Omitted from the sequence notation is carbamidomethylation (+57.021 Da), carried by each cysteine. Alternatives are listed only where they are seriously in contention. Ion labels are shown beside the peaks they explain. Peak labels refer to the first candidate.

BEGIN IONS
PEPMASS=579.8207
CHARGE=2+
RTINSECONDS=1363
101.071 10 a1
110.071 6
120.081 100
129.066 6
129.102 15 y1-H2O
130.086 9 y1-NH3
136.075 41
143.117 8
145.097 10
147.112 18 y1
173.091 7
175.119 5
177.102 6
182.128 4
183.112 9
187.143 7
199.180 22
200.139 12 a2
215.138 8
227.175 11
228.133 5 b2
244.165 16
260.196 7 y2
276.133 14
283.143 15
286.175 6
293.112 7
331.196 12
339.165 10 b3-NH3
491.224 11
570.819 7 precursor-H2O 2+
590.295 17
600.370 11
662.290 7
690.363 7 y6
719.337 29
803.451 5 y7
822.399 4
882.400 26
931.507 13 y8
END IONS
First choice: QVQLTEAEIK (prob. 99%)
Mods: none
Mass error: -2.0 ppm
Explained intensity: 22%
Backbone bonds with an ion: 5 of 9
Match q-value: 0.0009
Precursor neutral mass: 1157.627 Da

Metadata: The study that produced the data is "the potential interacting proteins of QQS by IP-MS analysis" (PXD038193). The sample analysed here came from Arabidopsis thaliana. enzyme=trypsin. Fragmentation by HCD; spectra measured on LTQ.